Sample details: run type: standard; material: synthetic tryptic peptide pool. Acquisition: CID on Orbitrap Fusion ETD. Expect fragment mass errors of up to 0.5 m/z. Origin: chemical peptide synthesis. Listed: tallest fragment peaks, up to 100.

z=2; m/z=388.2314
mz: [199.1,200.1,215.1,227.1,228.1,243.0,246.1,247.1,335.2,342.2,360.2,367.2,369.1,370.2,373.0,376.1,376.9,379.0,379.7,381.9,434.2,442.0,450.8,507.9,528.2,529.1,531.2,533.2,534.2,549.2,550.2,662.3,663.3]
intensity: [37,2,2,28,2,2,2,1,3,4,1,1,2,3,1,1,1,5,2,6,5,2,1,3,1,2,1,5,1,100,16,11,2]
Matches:
1) LLDVSTK, probability 0.95
Modified residues: none; Elemental formula: C34H62N8O12; Theoretical neutral mass: 774.4487 Da; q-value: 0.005; Termini: one end was not made by the enzyme; Order not shown by the fragments: S5-K7
Fragment annotation: {"a2": 199.1, "b2": 227.1, "y3": 335.2, "b3": 342.2, "y4": 434.2, "y5": 549.2, "y5 iso1": 550.2, "y6": 662.3, "y6 iso1": 663.3}